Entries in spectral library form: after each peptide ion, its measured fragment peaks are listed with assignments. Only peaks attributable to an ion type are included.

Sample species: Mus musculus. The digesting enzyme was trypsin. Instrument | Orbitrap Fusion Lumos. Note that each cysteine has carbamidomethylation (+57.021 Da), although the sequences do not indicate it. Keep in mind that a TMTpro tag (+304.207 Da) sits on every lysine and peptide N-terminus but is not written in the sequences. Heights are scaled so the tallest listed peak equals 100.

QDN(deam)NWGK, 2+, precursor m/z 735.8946
159.091 7 W immonium
230.077 3 N(deam)N internal
305.214 51 tag ion
345.104 4 DN(deam)N internal
405.277 19 a1
433.272 49 b1
451.319 42 y1
508.340 63 y2
531.273 3 b2-NH3
548.299 74 b2
645.316 2 b3-H2O
663.326 100 b3
677.394 2 y3-NH3
694.419 48 y3
749.374 10 a4
760.341 2 b4-NH3
777.368 41 b4
791.435 11 y4-NH3
808.462 84 y4
906.461 4 y5-NH3
923.488 30 y5
935.452 13 a5
963.447 12 b5
992.469 2 a6
1020.470 8 b6
1038.509 10 y6
Conf.: 98%